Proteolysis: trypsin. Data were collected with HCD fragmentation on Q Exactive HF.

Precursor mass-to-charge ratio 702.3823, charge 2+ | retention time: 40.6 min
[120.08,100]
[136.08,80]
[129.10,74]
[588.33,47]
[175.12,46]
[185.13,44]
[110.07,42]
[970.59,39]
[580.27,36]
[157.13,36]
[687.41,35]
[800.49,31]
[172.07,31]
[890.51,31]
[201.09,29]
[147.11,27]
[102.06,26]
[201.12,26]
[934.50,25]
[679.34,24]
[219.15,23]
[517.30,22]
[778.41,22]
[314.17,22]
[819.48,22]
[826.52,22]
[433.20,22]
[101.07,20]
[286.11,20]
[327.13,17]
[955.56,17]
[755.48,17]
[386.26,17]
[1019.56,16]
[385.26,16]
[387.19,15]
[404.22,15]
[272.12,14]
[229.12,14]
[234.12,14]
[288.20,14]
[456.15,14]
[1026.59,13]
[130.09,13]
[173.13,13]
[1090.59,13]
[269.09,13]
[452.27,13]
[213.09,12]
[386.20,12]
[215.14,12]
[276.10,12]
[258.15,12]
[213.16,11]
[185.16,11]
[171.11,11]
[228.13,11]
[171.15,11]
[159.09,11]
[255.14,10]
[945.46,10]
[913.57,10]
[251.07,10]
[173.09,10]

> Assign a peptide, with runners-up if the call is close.
LAEAEASLM[+15.9949]ALLR
P(correct): 99%
Also possible: none

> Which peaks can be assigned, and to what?
175.12 -> y1+ +R | 288.20 -> y2+ +L | 819.48 -> y7+ | 890.51 -> y8+ +A | 1019.56 -> y9+ +E | 1090.59 -> y10+ +A | 185.13 -> b2+ +LA | 314.17 -> b3+ +E | 826.52 -> y8-CH4SO+ | 955.56 -> y9-CH4SO+ | 1026.59 -> y10-CH4SO+ | 157.13 -> a2+ | 102.06 -> imm E

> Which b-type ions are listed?
b2 and b3.

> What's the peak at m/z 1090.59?
Identity of m/z 1090.59: y10+ - the last 10 residues (AEASLMALLR), charge 1+.

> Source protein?
Tektin (pdam_00019731, A0A3M6TVP2, Pocillopora damicornis), residues 365 to 377 (not unique: other genes encoding it, 1).

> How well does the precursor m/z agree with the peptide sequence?
The theoretical value, m/z 702.3818, yields a relative error of +0.7 ppm.